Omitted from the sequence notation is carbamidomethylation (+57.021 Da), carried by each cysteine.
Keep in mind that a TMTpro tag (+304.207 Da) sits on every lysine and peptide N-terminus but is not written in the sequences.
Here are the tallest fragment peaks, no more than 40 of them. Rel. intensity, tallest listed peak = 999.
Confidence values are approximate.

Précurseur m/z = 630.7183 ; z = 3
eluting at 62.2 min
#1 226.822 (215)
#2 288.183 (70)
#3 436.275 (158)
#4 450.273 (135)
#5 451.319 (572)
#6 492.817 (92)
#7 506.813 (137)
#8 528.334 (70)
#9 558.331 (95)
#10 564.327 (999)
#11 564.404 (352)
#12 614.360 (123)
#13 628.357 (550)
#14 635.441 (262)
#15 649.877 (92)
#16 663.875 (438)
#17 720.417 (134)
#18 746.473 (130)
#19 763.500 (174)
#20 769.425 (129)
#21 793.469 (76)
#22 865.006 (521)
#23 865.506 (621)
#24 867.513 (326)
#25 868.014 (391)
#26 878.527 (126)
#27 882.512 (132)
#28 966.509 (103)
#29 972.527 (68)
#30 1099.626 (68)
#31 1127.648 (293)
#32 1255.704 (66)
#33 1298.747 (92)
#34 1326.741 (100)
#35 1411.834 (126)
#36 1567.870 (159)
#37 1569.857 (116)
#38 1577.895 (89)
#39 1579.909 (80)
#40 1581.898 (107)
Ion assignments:
- 451.32: y1
- 564.40: y2
- 635.44: y3
- 763.50: y4
- 878.53: y5
- 288.18: b2(2+)
- 450.27: b6(2+)
- 506.81: b7(2+)
- 1127.65: b8
- 564.33: b8(2+)
- 1255.70: b9
- 628.36: b9(2+)
- 1326.74: b10
- 663.88: b10(2+)
- 720.42: b11(2+)
- 746.47: y4-NH3
- 558.33: b2-NH3
- 769.43: b5-NH3
- 882.51: b6-NH3
- 1298.75: a10
Top candidate: RNPGGLLDQAIK
Conf.: very strong, 99%
Elemental formula: C71[13C]14H146N20[15N]4O23
Mass error: -0.7 ppm
Bonds covered: 7 of 11
Protein match: Carboxyl-terminal protease (ctpA, Q6MRC0)
Protein positions: 239-250
Residues whose order the peaks leave open: R1-N2, P3-L6

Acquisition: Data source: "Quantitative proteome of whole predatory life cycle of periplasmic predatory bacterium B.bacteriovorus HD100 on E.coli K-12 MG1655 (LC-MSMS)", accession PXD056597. The sample comes from Bdellovibrio bacteriovorus HD100. Sample details: strain: HD100 and K-12 MG1655; material: cell pellet; genotype: wild type; medium: Ca/HEPES buffer. Proteins were cut into peptides with trypsin. The mass spectrometer used for acquisition was Orbitrap Fusion Lumos.